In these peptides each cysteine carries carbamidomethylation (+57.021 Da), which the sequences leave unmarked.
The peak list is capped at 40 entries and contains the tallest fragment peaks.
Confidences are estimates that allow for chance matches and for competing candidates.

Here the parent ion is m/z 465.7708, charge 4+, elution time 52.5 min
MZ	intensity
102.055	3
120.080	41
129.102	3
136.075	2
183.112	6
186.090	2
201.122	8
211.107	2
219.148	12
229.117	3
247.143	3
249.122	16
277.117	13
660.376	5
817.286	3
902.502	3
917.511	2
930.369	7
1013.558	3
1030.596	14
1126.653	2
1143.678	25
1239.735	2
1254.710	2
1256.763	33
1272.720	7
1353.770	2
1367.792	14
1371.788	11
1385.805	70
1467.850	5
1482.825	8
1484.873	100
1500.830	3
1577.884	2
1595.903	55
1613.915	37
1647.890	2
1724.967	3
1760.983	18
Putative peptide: VFEVELLKIERRSEL
Match probability: 99%
Formula: C84H142N22O25
Monoisotopic mass: 1859.0516 Da
Source protein: Peptidyl-prolyl cis-trans isomerase FKBP2 (Fkbp2, P45878)
Precursor neutral mass: 1859.054 Da
Order not fixed by the main ion series: I9-E10, R11-L15
Labelled peaks: 102.06: imm. E; 120.08: imm. F; 201.12: EV-28 internal; 211.11: EV-18 internal; 219.15: a2; 229.12: EV internal; 247.14: b2; 249.12: FE-28 internal; 277.12: FE internal; 660.38: y5; 902.50: y7; 1030.60: y8; 1126.65: y9-17; 1143.68: y9; 1239.74: y10-17; 1256.76: y10; 1367.79: y11-18; 1385.81: y11; 1467.85: y12-17; 1484.87: y12; 1595.90: y13-18; 1613.92: y13; 1760.98: y14

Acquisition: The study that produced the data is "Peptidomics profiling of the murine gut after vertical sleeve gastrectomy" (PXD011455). The specimen is from Mus musculus. The study asks whether raised plasma GLP-1 and PYY after bariatric surgery come from changes in gut hormone production. Peptides were profiled in stomach, intestinal regions and pancreas of mice after vertical sleeve gastrectomy or sham surgery. Experimental condition: extract: 80% acetonitrile supernatant, HLB solid phase extraction, reduced and alkylated peptides. The peptides under study were measured in the absence of a protease digestion step. Tandem mass spectra were obtained on Q Exactive.